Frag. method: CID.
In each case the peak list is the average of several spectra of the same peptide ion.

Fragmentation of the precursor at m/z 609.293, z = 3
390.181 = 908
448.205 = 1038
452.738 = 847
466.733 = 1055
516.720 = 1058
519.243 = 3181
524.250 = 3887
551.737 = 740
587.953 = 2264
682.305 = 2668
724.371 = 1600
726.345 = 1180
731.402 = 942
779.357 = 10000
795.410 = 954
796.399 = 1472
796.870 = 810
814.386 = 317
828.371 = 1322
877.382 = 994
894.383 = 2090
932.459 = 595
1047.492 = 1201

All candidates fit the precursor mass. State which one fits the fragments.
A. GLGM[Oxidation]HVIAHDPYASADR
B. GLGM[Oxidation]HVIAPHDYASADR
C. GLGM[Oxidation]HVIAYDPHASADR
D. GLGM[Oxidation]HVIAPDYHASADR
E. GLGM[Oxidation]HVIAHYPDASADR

Option A: GLGM[Oxidation]HVIAHDPYASADR. Looking at matched b and y ions, we get 15 for A, 8 for B, 7 for C, 7 for D and 10 for E.

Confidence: 0.99
Fragment assignments: 390.18 = y7 2+, 448.21 = y4, 466.73 = b9 2+, 519.24 = y5, 524.25 = b10 2+, 551.74 = y10 2+, 587.95 = precursor-CH4SO 3+, 682.31 = y6, 724.37 = b7, 726.35 = y13 2+, 731.40 = b8-CH4SO, 779.36 = y7, 795.41 = b8, 828.37 = y15 2+, 894.38 = y8, 932.46 = b9, 1047.49 = b10